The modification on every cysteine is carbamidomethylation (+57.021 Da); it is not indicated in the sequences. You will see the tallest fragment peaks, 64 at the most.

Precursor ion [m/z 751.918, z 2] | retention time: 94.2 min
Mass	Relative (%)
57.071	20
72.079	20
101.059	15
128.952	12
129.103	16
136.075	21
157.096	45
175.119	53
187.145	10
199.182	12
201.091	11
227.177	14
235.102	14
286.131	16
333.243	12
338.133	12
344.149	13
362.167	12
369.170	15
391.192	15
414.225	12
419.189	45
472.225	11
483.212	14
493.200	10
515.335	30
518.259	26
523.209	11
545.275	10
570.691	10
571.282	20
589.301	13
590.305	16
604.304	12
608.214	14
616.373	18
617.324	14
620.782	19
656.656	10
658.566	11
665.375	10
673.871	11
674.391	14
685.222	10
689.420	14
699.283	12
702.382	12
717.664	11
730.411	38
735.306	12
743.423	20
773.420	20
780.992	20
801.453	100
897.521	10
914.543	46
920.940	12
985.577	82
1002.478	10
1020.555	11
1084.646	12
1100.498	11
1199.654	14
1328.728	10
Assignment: GVFDVALANTVGAIR
ID confidence: very high
Modified residues: none
Elemental formula: C67H111N19O20
Theoretical neutral mass: 1501.8253 Da
Explained intensity: 53%
Bond coverage: 10 of 14
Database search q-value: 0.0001
Protein: Hydantoinase/oxoprolinase family protein (hyuA, I3R9W6)
Protein positions: 419-433
Protein's organism: Haloferax mediterranei
Precursor neutral mass: 1501.821 Da
Stretches of unproven order: G1-V2, V11-I14
Identified fragments:
- y8, 801.45
- y10, 985.58
- y1, 175.12
- y9, 914.54
- b2, 157.10
- b4, 419.19
- y7, 730.41
- y5, 515.34
- b5, 518.26
- b6-H2O, 571.28
- immonium V, 72.08
- b8, 773.42
- y6, 616.37
- a2, 129.10
- y12, 1199.65
- b6, 589.30
- b7, 702.38
- y11, 1084.65
- y13^2, 673.87
- y9-NH3, 897.52
- b14, 1328.73

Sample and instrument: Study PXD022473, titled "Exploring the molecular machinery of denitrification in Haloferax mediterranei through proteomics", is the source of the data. The sample under study is from Haloferax mediterranei ATCC 33500. Sample conditions: strain: R-4 (ATCC 33500); material: membrane fraction (detergent micelles); genotype: wild type; treatment: anaerobic with 50 mM nitrate (denitrifying); time: 6 days anaerobic incubation; medium: 20% salt water with 0.5% yeast extract; extract: Triton X-100 solubilised membrane proteins; method: reversed-phase peptide LC, positive ESI QTOF, Auto MS/MS. Digestion protease: trypsin. These are CID spectra.